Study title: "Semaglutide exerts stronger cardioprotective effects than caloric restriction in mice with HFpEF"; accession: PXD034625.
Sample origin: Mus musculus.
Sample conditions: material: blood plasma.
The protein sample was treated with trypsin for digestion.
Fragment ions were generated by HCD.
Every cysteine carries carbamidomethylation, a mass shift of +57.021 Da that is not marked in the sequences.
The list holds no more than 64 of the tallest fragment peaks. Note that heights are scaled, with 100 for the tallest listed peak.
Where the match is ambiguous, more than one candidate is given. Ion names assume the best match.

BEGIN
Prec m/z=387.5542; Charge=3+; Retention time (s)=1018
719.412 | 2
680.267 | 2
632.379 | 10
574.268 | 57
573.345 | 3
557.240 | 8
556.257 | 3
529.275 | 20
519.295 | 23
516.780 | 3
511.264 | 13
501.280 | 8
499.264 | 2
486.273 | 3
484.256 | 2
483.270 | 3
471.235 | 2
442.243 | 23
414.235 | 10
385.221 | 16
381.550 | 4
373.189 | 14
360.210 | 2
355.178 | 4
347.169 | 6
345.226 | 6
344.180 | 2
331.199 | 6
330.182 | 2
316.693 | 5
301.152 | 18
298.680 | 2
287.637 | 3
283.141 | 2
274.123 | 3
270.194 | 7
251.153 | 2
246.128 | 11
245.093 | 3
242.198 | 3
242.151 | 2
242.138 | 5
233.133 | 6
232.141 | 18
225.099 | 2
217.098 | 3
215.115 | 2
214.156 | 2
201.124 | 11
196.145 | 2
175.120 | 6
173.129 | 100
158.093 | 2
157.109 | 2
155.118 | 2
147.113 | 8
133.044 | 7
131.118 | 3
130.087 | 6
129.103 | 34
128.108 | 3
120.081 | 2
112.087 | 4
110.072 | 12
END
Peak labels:
112.087: immonium R-NH3
120.081: immonium F
129.103: y1-H2O
130.087: y1-NH3
147.113: y1
242.198: a2
270.194: b2
316.693: y5^2
360.210: y6^2
373.189: int. D[Dehydrated]FK
381.550: prec-H2O^3
385.221: b3
442.243: b4
486.273: int. LD[Dehydrated]FK
499.264: b9-NH3^2
501.280: y4-H2O
511.264: b5-H2O
519.295: y4
529.275: b5
632.379: y5
719.412: y6
Putative IDs: {"RIDGSLD[Dehydrated]FKK": 0.85, "something else": 0.15}
Modifications: dehydration on D7; Calculated mass: 1159.6350 Da; Mass error: +5.0 ppm; Explained intensity: 37%; Cleavages seen: 6 of 9; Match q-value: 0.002; Protein match: Fibrinogen gamma chain (Fgg, Q8VCM7); Location: 222-231; Order not shown by the fragments: R1-I2, D7-K9